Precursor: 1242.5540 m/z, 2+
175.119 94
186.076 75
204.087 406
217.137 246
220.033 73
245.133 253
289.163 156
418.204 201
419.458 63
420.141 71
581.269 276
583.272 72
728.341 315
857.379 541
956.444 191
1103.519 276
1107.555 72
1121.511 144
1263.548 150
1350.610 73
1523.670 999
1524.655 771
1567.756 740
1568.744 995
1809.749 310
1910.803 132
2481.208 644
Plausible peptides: {"MILDTTGNDPYC[+57.0215]FVEFYENR": "90%"}
Modifications: carbamidomethylation on C12; Share of listed intensity explained: 50%; Bonds covered: 13 of 19; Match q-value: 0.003; Protein: Cytotoxic granule-associated RNA-binding protein 1,-like (tia1l, Q7ZVM6); Location: 40-59; Protein's organism: Danio rerio; Neutral mass: 2483.093 Da
Explained peaks:
175.119: y_1
289.163: y_2
418.204: y_3
581.269: y_4
728.341: y_5
857.379: y_6
956.444: y_7
1103.519: y_8
1263.548: y_9
1523.670: y_11
1809.749: y_14
1910.803: y_15
245.133: b_2
217.137: a_2

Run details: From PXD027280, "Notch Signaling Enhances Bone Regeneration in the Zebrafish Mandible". Derived from Danio rerio. The sample: material: regenerating mandible tissue. enzyme=trypsin. For these measurements the instrument was Q Exactive HF. Fragments with a clear isotope pattern were recalculated as singly charged ions.